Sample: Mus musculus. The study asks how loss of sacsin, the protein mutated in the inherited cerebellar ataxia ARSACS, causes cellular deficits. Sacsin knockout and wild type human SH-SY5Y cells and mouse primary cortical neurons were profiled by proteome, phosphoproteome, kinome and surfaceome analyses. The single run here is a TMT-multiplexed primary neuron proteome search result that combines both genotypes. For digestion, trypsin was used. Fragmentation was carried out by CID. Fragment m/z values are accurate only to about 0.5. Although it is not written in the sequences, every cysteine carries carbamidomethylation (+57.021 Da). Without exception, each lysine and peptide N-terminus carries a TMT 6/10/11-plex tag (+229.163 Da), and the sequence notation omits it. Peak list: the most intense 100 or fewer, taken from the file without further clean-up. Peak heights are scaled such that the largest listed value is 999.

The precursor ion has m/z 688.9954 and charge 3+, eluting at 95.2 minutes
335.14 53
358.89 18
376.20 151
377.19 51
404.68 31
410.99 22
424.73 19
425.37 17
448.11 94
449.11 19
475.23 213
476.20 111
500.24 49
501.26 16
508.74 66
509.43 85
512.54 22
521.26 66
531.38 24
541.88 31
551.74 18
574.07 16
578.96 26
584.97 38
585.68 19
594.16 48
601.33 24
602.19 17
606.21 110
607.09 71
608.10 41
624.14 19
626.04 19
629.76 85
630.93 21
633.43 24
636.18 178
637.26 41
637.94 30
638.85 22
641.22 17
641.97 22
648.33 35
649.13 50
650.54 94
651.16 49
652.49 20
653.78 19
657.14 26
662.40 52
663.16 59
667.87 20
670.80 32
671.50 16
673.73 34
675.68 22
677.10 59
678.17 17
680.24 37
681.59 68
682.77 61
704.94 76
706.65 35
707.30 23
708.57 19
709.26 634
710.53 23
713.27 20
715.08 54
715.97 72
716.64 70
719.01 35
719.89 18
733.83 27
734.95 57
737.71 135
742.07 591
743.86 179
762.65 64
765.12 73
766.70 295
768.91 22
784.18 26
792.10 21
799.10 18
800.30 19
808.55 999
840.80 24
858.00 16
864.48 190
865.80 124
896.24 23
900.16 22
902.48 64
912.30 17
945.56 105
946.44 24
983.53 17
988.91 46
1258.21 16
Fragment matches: 335.14 is y2 +CR, 448.11 is y3 +L, 636.18 is y5 +GM, 765.12 is y6 +E, 896.24 is y7 +M, 650.54 is b10++, 743.86 is b12++ +EG, 865.80 is b14++ +ML, 449.11 is y3 iso1, 637.26 is y5 iso1
Candidate: GPELSAQEQMEGMLCR (probable)
Chemical formula: C81[13C]4H142N23[15N]O29S3 | Calculated monoisotopic mass: 2063.9641 Da | Precursor mass error: +0.1 ppm | Cleavages seen: 6 of 15 | Protein: Spectrin beta chain (Sptbn2, Q68FG2) | Taxon: Mus musculus | Observed mass: 2063.964 Da | Order taken from the database: G1-Q9, C15-R16